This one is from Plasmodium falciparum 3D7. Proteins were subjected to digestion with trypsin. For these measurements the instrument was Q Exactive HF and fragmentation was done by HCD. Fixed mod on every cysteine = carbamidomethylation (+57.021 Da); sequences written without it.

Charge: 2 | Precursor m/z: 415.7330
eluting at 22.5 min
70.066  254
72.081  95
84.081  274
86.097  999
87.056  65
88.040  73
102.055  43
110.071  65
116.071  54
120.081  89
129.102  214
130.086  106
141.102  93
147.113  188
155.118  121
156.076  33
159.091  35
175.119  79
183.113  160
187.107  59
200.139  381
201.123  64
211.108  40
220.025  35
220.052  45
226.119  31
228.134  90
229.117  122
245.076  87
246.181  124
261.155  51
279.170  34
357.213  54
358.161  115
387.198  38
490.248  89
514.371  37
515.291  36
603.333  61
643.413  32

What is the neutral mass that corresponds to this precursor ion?
With 1.00728 as the proton mass, (m/z − 1.00728) × 2 = 829.451 Da.

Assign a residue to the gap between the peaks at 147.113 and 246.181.
It works out to 99.068, which fits valine (V) (residue mass 99.068).

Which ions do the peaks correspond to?
147.11: y(1)
246.18: y(2)
490.25: y(4)
603.33: y(5)
228.13: b(2)
129.10: y(1)-H2O
130.09: y(1)-NH3
357.21: y(3)-H2O
211.11: b(2)-NH3
87.06: a(1)
200.14: a(2)
201.12: int. ID-CO
229.12: int. ID
245.08: int. DE
358.16: int. IDE
72.08: imm(V)
84.08: imm(K-NH3)
86.10: imm(L/I)
88.04: imm(D)
102.06: imm(E)

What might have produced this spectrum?
  NIIDEVK: very strong

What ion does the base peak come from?
The signal at m/z 86.097 is annotated imm(L/I): the immonium ion of leucine or isoleucine.

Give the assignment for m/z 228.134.
The peak at m/z 228.134 comes from b(2), that is, the first 2 residues (NI), charge 1+.

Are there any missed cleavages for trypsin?
No site was missed.